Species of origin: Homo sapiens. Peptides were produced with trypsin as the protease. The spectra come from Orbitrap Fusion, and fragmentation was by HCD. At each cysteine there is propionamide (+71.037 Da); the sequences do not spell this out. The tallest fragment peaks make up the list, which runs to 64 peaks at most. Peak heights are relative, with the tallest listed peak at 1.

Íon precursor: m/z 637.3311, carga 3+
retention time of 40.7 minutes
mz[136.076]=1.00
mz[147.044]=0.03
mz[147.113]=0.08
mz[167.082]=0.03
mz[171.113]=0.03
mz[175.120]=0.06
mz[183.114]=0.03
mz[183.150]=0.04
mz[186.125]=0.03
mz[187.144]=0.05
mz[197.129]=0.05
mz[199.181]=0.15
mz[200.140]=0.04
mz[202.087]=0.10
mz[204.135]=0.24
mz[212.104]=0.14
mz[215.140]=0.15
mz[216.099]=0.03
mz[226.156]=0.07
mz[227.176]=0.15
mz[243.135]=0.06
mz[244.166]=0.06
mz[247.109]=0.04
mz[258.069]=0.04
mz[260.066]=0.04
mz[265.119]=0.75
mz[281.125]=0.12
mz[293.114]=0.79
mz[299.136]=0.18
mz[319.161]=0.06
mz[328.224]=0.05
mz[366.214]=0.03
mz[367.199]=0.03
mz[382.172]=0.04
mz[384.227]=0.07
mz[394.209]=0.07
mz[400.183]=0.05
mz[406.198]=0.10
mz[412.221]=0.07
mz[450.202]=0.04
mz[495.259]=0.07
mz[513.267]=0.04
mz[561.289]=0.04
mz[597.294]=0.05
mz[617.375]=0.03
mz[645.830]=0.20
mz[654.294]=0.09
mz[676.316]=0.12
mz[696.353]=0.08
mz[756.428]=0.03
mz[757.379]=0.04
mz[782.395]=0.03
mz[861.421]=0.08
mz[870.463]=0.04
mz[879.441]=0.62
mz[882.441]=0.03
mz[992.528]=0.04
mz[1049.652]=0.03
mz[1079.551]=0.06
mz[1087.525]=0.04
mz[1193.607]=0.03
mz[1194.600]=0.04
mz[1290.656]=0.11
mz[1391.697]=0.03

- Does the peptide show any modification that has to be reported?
  No.

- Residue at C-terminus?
  Lysine (K).

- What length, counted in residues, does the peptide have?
  Its length is 17 residues.

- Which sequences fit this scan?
  YEILTPNSIPKGFMDGK (0.99)

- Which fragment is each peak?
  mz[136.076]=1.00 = Imm-Y
mz[147.044]=0.03 = unknown
mz[147.113]=0.08 = y1
mz[167.082]=0.03 = unknown
mz[171.113]=0.03 = unknown
mz[175.120]=0.06 = unknown
mz[183.114]=0.03 = unknown
mz[183.150]=0.04 = unknown
mz[186.125]=0.03 = y2-H2O
mz[187.144]=0.05 = int LT-CO
mz[197.129]=0.05 = int LT-H2O
mz[199.181]=0.15 = int IL-CO
mz[200.140]=0.04 = unknown
mz[202.087]=0.10 = unknown
mz[204.135]=0.24 = y2
mz[212.104]=0.14 = int PN
mz[215.140]=0.15 = int LT
mz[216.099]=0.03 = unknown
mz[226.156]=0.07 = int PK
mz[227.176]=0.15 = int IL
mz[243.135]=0.06 = int EI
mz[244.166]=0.06 = unknown
mz[247.109]=0.04 = unknown
mz[258.069]=0.04 = unknown
mz[260.066]=0.04 = unknown
mz[265.119]=0.75 = a2
mz[281.125]=0.12 = unknown
mz[293.114]=0.79 = b2
mz[299.136]=0.18 = y5++
mz[319.161]=0.06 = y3
mz[328.224]=0.05 = int ILT
mz[366.214]=0.03 = unknown
mz[367.199]=0.03 = unknown
mz[382.172]=0.04 = unknown
mz[384.227]=0.07 = unknown
mz[394.209]=0.07 = unknown
mz[400.183]=0.05 = int TPNS
mz[406.198]=0.10 = b3
mz[412.221]=0.07 = int PNSI
mz[450.202]=0.04 = y4
mz[495.259]=0.07 = unknown
mz[513.267]=0.04 = unknown
mz[561.289]=0.04 = int PKGFM
mz[597.294]=0.05 = unknown
mz[617.375]=0.03 = unknown
mz[645.830]=0.20 = y12++
mz[654.294]=0.09 = y6
mz[676.316]=0.12 = int PKGFMD
mz[696.353]=0.08 = y13++
mz[756.428]=0.03 = unknown
mz[757.379]=0.04 = unknown
mz[782.395]=0.03 = y7
mz[861.421]=0.08 = y8-H2O
mz[870.463]=0.04 = unknown
mz[879.441]=0.62 = y8
mz[882.441]=0.03 = b16++
mz[992.528]=0.04 = y9
mz[1049.652]=0.03 = unknown
mz[1079.551]=0.06 = y10
mz[1087.525]=0.04 = unknown
mz[1193.607]=0.03 = y11
mz[1194.600]=0.04 = unknown
mz[1290.656]=0.11 = y12
mz[1391.697]=0.03 = y13

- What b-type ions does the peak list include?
  b2, b3 and b16.

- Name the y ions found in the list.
  y1, y2, y3, y4, y5, y6, y7, y8, y9, y10, y11, y12 and y13.

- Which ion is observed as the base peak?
  m/z: 136.076 | Ion: Imm-Y | Description: the immonium ion of tyrosine